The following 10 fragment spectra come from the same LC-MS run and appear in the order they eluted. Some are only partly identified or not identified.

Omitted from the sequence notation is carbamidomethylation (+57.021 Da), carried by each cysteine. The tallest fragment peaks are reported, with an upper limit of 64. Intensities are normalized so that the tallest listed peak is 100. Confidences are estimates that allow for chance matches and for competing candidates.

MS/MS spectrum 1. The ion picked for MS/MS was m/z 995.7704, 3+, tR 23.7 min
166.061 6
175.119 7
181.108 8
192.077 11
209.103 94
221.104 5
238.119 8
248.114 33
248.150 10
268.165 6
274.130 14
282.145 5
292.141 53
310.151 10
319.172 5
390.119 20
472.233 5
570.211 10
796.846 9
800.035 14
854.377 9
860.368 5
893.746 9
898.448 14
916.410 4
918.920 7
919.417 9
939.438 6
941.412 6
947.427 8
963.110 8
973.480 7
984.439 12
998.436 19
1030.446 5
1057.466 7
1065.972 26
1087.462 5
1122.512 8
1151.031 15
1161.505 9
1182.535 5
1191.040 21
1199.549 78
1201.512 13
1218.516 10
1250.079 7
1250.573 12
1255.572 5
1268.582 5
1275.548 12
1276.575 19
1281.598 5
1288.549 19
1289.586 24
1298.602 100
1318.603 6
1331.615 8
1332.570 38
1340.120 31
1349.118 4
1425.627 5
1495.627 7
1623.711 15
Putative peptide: AHT[Phospho]PTPGIYMGRPTHSGGGGGGGGGGGGGGGGGGR
Chance of being right: 90%
Lower-ranked matches: none
Modifications: phosphorylation on T3
Theoretical neutral mass: 2984.2846 Da
Species: Mus musculus
Peak identities: 175.119 is y(1), 916.410 is y(14), 1030.446 is y(16), 1087.462 is y(17), 1201.512 is y(19), 1288.549 is y(20), 1623.711 is y(23), 918.920 is y(25)^2+, 984.439 is y(26)^2+, 1065.972 is y(27)^2+, 1122.512 is y(28)^2+, 1151.031 is y(29)^2+, 1199.549 is y(30)^2+, 1250.079 is y(31)^2+, 1298.602 is y(32)^2+, 209.103 is b(2), 390.119 is b(3), 1057.466 is y(27)-17^2+, 1191.040 is y(30)-17^2+, 1289.586 is y(32)-18^2+, 1340.120 is y(33)-98^2+, 292.141 is b(3)-98, 570.211 is b(5)-18, 941.412 is b(18)-17^2+, 998.436 is b(20)-17^2+, 181.108 is a(2), 963.110 is precursor-98^3+, 268.165 is internal PGI, 919.417 is y(25)^2+ isotope, 1250.573 is y(31)^2+ isotope

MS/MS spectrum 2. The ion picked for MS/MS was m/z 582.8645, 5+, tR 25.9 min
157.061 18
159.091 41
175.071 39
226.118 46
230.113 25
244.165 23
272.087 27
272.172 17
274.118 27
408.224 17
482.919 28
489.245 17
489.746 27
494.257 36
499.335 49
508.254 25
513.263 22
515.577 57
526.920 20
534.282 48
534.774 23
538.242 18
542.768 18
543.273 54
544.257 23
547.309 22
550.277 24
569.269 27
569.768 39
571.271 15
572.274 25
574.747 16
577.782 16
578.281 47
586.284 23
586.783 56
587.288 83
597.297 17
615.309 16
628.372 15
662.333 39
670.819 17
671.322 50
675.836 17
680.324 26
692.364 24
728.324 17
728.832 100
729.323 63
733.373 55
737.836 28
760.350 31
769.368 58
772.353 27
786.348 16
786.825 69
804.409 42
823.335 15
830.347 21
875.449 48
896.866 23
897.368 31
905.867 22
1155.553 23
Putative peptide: KAEGAGTEEEGT[Phospho]PKESEPQAAADATEVK
Chance of being right: 70%
Lower-ranked matches: KAEGAGTEEEGTPKES[Phospho]EPQAAADATEVK 10%; KAEGAGT[Phospho]EEEGTPKESEPQAAADATEVK 10%
Too few site-determining ions to place the modification firmly.
Species: Mus musculus
Peak identities for the leading candidate: 547.309 is y(5), 662.333 is y(6), 733.373 is y(7), 804.409 is y(8), 875.449 is y(9), 615.309 is b(7), 905.867 is b(17)^2+, 597.297 is b(7)-18, 896.866 is b(17)-18^2+, 897.368 is b(17)-17^2+, 728.324 is precursor^4+

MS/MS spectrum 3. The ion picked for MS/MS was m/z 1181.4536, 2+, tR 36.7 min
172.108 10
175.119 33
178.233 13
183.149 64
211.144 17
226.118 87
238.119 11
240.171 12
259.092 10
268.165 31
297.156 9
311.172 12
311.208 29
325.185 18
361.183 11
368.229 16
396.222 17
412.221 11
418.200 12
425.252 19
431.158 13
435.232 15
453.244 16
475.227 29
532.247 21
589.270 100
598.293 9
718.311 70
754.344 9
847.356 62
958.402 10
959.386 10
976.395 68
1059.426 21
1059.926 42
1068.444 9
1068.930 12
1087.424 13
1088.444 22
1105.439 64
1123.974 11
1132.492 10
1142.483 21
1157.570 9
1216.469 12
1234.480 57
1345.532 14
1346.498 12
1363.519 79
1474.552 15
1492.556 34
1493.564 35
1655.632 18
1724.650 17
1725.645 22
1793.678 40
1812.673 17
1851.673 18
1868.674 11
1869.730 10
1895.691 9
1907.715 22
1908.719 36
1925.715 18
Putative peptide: AGPLGGSS[Phospho]YEEEEEEEGGGGGER
Chance of being right: 90%
Lower-ranked matches: AGPLGGS[Phospho]SYEEEEEEEGGGGGER 10%
Too few site-determining ions to place the modification firmly.
Modifications: phosphorylation on S8
Theoretical neutral mass: 2360.8918 Da
Species: Mus musculus
Peak identities for the leading candidate: 175.119 is y(1), 361.183 is y(3), 418.200 is y(4), 475.227 is y(5), 532.247 is y(6), 589.270 is y(7), 718.311 is y(8), 847.356 is y(9), 976.395 is y(10), 1105.439 is y(11), 1234.480 is y(12), 1363.519 is y(13), 1492.556 is y(14), 1655.632 is y(15), 226.118 is b(3), 396.222 is b(5), 453.244 is b(6), 1087.424 is y(11)-18, 1216.469 is y(12)-18, 1346.498 is y(13)-17, 1474.552 is y(14)-18, 1724.650 is y(16)-98, 1925.715 is y(19)-98, 1068.444 is y(21)-98^2+, 435.232 is b(6)-18, 368.229 is a(5), 425.252 is a(6), 183.149 is internal PL-28, 211.144 is internal PL, 259.092 is internal EE, 268.165 is internal GPL, 325.185 is internal GPLG, 412.221 is internal PLGGS, 1493.564 is y(14) isotope, 1725.645 is y(16)-98 isotope

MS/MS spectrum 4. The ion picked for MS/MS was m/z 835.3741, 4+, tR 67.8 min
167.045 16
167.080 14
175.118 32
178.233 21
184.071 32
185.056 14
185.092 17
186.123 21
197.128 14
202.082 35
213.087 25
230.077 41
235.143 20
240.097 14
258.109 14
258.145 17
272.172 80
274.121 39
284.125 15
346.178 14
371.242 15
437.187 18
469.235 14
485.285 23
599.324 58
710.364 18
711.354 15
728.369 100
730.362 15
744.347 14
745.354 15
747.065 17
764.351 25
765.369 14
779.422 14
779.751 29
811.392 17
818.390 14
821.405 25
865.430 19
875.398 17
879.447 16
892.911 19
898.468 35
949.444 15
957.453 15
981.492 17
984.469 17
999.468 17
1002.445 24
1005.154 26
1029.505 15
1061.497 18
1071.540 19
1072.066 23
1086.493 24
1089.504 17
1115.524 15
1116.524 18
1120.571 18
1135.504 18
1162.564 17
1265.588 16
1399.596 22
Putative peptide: NDPDAGKEFEQIEQLKS[Phospho]DDSNGIENNVPR
Chance of being right: 45%
Lower-ranked matches: NDPDAGKEFEQIEQLKSDDS[Phospho]NGIENNVPR 40%
Too few site-determining ions to place the modification firmly.
Species: Mus musculus
Peak identities for the leading candidate: 175.118 is y(1), 272.172 is y(2), 371.242 is y(3), 186.123 is y(3)^2+, 485.285 is y(4), 599.324 is y(5), 728.369 is y(6), 898.468 is y(8), 230.077 is b(2), 710.364 is y(6)-18, 711.354 is y(6)-17, 202.082 is a(2), 284.125 is internal PDA

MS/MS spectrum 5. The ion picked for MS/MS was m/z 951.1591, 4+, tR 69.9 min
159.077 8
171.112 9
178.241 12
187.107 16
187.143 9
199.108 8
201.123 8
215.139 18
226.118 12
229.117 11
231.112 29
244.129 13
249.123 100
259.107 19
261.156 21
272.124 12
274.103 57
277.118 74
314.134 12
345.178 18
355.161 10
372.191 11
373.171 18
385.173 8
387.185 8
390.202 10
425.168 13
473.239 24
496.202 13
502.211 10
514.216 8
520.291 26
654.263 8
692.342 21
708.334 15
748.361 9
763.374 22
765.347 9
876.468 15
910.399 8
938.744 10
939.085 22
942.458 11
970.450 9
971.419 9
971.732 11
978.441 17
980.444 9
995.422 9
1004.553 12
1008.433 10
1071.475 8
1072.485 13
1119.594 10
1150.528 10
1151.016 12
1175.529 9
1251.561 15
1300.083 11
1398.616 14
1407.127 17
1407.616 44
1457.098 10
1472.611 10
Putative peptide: EFITGDVEPTDAESAWHS[Phospho]ENEEEDKLAGDMKNK
Chance of being right: 85%
Lower-ranked matches: none
Modifications: phosphorylation on S18
Theoretical neutral mass: 3800.6037 Da
Species: Mus musculus
Peak identities: 261.156 is y(2), 520.291 is y(4), 692.342 is y(6), 763.374 is y(7), 876.468 is y(8), 1004.553 is y(9), 1119.594 is y(10), 277.118 is b(2), 390.202 is b(3), 244.129 is y(2)-17, 978.441 is y(17)-98^2+, 1071.475 is y(18)-98^2+, 1150.528 is y(20)-98^2+, 1407.127 is y(25)-98^2+, 259.107 is b(2)-18, 372.191 is b(3)-18, 473.239 is b(4)-18, 970.450 is b(9)-18, 249.123 is a(2), 159.077 is internal TG, 171.112 is internal PT-28, 187.143 is internal IT-28, 199.108 is internal PT, 201.123 is internal VE-28, 215.139 is internal IT, 229.117 is internal VE, 272.124 is internal GDV, 274.103 is internal TGD, 314.134 is internal PTD, 355.161 is internal EDK-18, 373.171 is internal EDK, 385.173 is internal PTDA, 387.185 is internal ITGD, 502.211 is internal EEDK, 514.216 is internal PTDAE

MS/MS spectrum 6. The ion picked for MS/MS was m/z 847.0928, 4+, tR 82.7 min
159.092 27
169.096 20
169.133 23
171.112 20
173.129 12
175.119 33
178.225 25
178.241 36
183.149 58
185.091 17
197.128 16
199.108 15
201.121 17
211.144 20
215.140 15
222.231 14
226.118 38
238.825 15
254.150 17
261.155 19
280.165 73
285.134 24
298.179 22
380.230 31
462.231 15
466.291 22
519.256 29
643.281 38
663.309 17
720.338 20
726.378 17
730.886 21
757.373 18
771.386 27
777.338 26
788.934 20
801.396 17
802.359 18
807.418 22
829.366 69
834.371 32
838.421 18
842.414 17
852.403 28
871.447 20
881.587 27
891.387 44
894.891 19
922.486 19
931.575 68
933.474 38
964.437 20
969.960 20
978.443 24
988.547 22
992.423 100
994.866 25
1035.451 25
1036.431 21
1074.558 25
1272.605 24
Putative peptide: HFTEQWYPVT[Phospho]LPTGS[Phospho]GGSGGMGSGGGGGSGGGSGGK
Chance of being right: 25%
Lower-ranked matches: HFTEQWYPVT[Phospho]LPTGSGGS[Phospho]GGMGSGGGGGSGGGSGGK 25%; HFTEQWYPVT[Phospho]LPT[Phospho]GSGGSGGMGSGGGGGSGGGSGGK 15%; HFTEQWYPVTLPTGS[Phospho]GGS[Phospho]GGMGSGGGGGSGGGSGGK 10%
Too few site-determining ions to place the modification firmly.
Peak identities for the leading candidate: 261.155 is y(3), 462.231 is y(6), 519.256 is y(7), 663.309 is y(9), 720.338 is y(10), 777.338 is y(11), 834.371 is y(12), 891.387 is y(13), 978.443 is y(14), 1035.451 is y(15), 285.134 is b(2), 643.281 is b(5), 829.366 is b(6), 992.423 is b(7), 964.437 is a(7), 159.092 is immonium W

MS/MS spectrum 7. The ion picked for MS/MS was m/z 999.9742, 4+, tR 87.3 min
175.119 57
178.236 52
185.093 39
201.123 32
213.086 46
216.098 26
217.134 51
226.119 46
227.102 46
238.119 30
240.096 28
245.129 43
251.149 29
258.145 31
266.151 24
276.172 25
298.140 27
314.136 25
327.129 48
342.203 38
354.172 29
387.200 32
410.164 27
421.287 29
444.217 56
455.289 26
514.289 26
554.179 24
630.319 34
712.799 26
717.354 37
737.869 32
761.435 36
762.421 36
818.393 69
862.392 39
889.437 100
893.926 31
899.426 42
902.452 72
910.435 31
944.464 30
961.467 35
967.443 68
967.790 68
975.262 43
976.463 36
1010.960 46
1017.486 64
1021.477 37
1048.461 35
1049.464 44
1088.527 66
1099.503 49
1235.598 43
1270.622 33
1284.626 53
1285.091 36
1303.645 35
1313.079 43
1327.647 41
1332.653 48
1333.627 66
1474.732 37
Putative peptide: ILDILGETCKSEPVKEEGS[Phospho]ELEQPFAQATSSVGPDR
Chance of being right: 40%
Lower-ranked matches: ILDILGETCKS[Phospho]EPVKEEGSELEQPFAQATSSVGPDR 35%; ILDILGET[Phospho]CKSEPVKEEGSELEQPFAQATSSVGPDR 15%
Too few site-determining ions to place the modification firmly.
Peak identities for the leading candidate: 175.119 is y(1), 387.200 is y(3), 444.217 is y(4), 630.319 is y(6), 717.354 is y(7), 818.393 is y(8), 889.437 is y(9), 1017.486 is y(10), 1088.527 is y(11), 1235.598 is y(12), 1332.653 is y(13), 342.203 is b(3), 455.289 is b(4), 1270.622 is y(24)-98^2+, 314.136 is internal SEP

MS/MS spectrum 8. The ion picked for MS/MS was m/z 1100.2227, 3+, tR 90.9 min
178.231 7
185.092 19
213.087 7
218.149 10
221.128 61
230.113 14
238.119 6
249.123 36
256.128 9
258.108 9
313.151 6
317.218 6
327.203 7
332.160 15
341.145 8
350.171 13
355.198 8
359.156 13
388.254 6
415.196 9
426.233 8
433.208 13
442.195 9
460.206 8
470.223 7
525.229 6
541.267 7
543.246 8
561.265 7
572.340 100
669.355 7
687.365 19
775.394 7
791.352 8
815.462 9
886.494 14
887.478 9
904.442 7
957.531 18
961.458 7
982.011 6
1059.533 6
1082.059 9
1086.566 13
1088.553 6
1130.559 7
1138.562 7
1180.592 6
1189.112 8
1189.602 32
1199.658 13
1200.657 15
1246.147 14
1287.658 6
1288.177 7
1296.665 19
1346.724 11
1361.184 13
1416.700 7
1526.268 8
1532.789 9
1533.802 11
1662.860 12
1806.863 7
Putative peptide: TFTTQETITNAETAKEWFLEAAKDPSAVAK
Chance of being right: 99%
Lower-ranked matches: none
Modifications: none
Theoretical neutral mass: 3297.6405 Da
Peak identities: 218.149 is y(2), 317.218 is y(3), 388.254 is y(4), 572.340 is y(6), 687.365 is y(7), 815.462 is y(8), 886.494 is y(9), 957.531 is y(10), 1086.566 is y(11), 1199.658 is y(12), 1346.724 is y(13), 1532.789 is y(14), 1138.562 is y(21)^2+, 1189.112 is y(22)^2+, 249.123 is b(2), 350.171 is b(3), 669.355 is y(7)-18, 1180.592 is y(22)-17^2+, 1287.658 is y(24)-17^2+, 332.160 is b(3)-18, 433.208 is b(4)-18, 561.265 is b(5)-18, 791.352 is b(7)-18, 904.442 is b(8)-18, 221.128 is a(2), 185.092 is internal PS, 213.087 is internal DP, 230.113 is internal TQ, 238.119 is internal PSA-18, 256.128 is internal PSA, 258.108 is internal QE, 341.145 is internal TQE-18, 355.198 is internal PSAV, 359.156 is internal TQE, 426.233 is internal PSAVA, 1200.657 is y(12) isotope, 1533.802 is y(14) isotope

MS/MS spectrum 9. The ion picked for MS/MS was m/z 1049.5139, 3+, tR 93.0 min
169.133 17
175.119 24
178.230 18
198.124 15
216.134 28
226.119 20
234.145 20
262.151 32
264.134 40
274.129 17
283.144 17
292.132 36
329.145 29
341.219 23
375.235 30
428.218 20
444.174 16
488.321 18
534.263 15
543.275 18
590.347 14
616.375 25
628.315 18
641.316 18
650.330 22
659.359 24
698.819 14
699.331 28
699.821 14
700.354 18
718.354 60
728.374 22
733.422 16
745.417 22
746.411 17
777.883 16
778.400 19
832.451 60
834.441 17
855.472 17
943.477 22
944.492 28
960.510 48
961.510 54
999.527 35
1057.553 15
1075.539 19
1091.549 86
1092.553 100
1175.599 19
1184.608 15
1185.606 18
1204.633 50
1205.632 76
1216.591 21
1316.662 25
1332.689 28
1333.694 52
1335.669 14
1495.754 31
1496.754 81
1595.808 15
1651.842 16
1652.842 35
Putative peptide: GPHAKVS[Phospho]PVNDVDVGVYQLMQSEQLLSR
Chance of being right: 99%
Lower-ranked matches: none
Modifications: phosphorylation on S7
Theoretical neutral mass: 3145.5267 Da
Species: Mus musculus
Peak identities: 175.119 is y(1), 262.151 is y(2), 375.235 is y(3), 488.321 is y(4), 616.375 is y(5), 745.417 is y(6), 832.451 is y(7), 960.510 is y(8), 1091.549 is y(9), 1204.633 is y(10), 1332.689 is y(11), 1495.754 is y(12), 1651.842 is y(14), 590.347 is b(6), 698.819 is b(13)^2+, 943.477 is y(8)-17, 274.129 is b(3)-18, 659.359 is b(7)-98, 855.472 is b(9)-98, 329.145 is internal VND, 444.174 is internal NDVD, 961.510 is y(8) isotope, 1092.553 is y(9) isotope

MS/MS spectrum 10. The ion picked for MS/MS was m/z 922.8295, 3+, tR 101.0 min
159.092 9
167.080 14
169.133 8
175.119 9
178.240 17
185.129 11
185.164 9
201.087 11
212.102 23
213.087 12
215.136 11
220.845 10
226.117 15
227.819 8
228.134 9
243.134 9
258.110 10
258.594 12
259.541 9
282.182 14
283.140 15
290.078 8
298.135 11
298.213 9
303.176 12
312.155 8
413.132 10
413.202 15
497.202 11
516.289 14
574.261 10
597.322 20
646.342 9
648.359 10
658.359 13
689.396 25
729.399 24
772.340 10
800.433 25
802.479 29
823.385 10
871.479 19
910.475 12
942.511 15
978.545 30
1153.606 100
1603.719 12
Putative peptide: ETSLLAVPGALS[Phospho]PLAIPNAAAAAAAAAAGR
Chance of being right: 65%
Lower-ranked matches: ETS[Phospho]LLAVPGALSPLAIPNAAAAAAAAAAGR 20%; ET[Phospho]SLLAVPGALSPLAIPNAAAAAAAAAAGR 5%
Too few site-determining ions to place the modification firmly.
Species: Mus musculus
Peak identities for the leading candidate: 175.119 is y(1), 303.176 is y(3), 516.289 is y(6), 658.359 is y(8), 729.399 is y(9), 800.433 is y(10), 871.479 is y(11), 942.511 is y(12), 1153.606 is y(14), 213.087 is b(2)-18, 413.202 is b(4)-18, 597.322 is b(6)-18, 226.117 is internal PGA, 282.182 is internal PLA, 283.140 is internal PNA, 298.213 is internal LLA

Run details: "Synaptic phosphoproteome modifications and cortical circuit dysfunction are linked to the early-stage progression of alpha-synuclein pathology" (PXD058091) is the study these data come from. The sample is from Mus musculus. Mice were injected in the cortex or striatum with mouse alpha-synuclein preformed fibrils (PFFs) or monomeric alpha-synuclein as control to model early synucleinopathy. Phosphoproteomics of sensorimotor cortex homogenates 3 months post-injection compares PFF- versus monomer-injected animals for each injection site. Sample conditions: strain: C57; material: sensorimotor cortex homogenate; treatment: alpha-synuclein preformed fibrils; time: 3 months post-injection; extract: phosphopeptide enrichment (PolyMAC). The proteins were cleaved with trypsin. Spectra were acquired by HCD fragmentation; the instrument was Orbitrap Fusion Lumos.